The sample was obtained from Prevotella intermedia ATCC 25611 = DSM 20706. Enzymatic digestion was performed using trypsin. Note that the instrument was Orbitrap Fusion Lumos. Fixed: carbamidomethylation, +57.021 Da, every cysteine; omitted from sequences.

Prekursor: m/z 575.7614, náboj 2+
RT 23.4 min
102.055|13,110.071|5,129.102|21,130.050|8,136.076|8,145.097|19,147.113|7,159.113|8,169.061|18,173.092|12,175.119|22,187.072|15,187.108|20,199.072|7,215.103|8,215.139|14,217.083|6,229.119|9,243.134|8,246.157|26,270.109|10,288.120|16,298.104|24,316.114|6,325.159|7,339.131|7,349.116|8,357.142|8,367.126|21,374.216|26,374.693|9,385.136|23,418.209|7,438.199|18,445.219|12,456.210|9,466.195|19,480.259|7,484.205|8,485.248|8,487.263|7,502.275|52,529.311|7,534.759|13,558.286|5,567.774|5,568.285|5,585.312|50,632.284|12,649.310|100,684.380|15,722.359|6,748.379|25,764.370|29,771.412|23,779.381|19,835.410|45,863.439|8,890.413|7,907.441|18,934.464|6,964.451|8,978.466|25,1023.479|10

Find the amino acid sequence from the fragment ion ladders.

Charge 2+ and m/z 575.7614 put the neutral mass of the precursor at 1149.508 Da.

y series, C-terminal residue first, counted from water plus a proton (19.018):
y1 175.119: +156.101 = R
y2 246.157: +71.038 = A
y3 374.216: +128.059 = Q
y4 502.275: +128.059 = Q
y5 649.310: +147.035 = M(+15.99)
y6 748.379: +99.069 = V
y7 835.410: +87.031 = S
y8 964.451: +129.041 = E
Gap between the last y ion and the whole peptide (MH+): 186.06 = a gap (could be W, or A + D, or E + G, in either order)

For the b series, read from the N-terminus and start from a proton (1.007):
b? 187.072: +186.065 = a gap (could be W, or A + D, or E + G, in either order)
b? 316.114: +129.042 = E

Result: (186.065 Da)ESVM(+15.99)QQAR, incomplete where a mass is shown.

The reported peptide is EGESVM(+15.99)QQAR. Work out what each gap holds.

186.065 = EG (calculated 186.064)
Its calculated mass is 1149.508 Da, and the precursor gives 1149.508.

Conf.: 0.99
Assigned peaks: a1+ 102.055; SV-CO internal 159.113; b2-H2O+ 169.061; y1+ 175.119; b2+ 187.072; SV internal 187.108; ES-H2O internal 199.072; ES internal 217.083; y2+ 246.157; a3+ 288.120; b3-H2O+ 298.104; b3+ 316.114; y5++ 325.159; y3+ 374.216; y6++ 374.693; b4-H2O+ 385.136; y7++ 418.209; b5-H2O+ 484.205; y4-NH3+ 485.248; y4+ 502.275; y5-CH4SO+ 585.312; y5-NH3+ 632.284; y5+ 649.310; y6-CH4SO+ 684.380; y6+ 748.379; y7-CH4SO+ 771.412; y7+ 835.410; y8+ 964.451
Apparently also in the isolation window: LEQGNQTGFR/2 at m/z 575.28, with b2+ 243.134; y4+ 480.259; y6+ 722.359; y7+ 779.381; y8+ 907.441